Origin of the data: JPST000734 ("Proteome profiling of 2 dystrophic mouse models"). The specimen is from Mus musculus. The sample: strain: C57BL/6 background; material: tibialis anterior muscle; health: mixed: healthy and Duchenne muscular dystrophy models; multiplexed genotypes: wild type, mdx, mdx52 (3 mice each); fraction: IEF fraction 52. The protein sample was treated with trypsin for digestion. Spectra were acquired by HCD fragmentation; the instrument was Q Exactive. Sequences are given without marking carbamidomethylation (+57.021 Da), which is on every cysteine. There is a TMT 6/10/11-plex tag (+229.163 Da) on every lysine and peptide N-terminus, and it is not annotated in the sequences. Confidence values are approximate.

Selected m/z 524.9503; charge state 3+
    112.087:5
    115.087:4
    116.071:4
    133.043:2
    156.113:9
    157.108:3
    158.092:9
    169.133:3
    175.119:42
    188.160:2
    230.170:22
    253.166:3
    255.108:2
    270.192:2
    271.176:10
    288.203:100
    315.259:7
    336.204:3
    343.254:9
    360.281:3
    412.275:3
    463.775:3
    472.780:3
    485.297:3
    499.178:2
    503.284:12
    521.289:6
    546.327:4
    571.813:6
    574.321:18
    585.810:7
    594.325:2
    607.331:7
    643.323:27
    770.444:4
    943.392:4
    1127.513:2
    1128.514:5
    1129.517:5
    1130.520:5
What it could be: {"ICAPVRDEDIR": 0.99}
Molecular formula: C63[13C]4H114N19[15N]O21S | Error: -0.1 ppm | Cleavages seen: 9 of 10 | Source protein: T-complex protein 11-like protein 2 (Tcp11l2, Q8K1H7) | Stretches of unproven order: P4-V5
What each peak is:
    112.087:5 immonium R-NH3
    115.087:4 none
    116.071:4 none
    133.043:2 immonium C(cam)
    156.113:9 none
    157.108:3 y1-H2O+
    158.092:9 y1-NH3+
    169.133:3 none
    175.119:42 y1+
    188.160:2 none
    230.170:22 cleaved tag
    253.166:3 none
    255.108:2 none
    270.192:2 y2-H2O+
    271.176:10 y2-NH3+
    288.203:100 y2+
    315.259:7 a1+
    336.204:3 none
    343.254:9 b1+
    360.281:3 none
    412.275:3 none
    463.775:3 b6++
    472.780:3 none
    485.297:3 none
    499.178:2 none
    503.284:12 b2+
    521.289:6 b7++
    546.327:4 a3+
    571.813:6 none
    574.321:18 b3+
    585.810:7 b8++
    594.325:2 none
    607.331:7 none
    643.323:27 b9++
    770.444:4 b5+
    943.392:4 none
    1127.513:2 none
    1128.514:5 none
    1129.517:5 none
    1130.520:5 none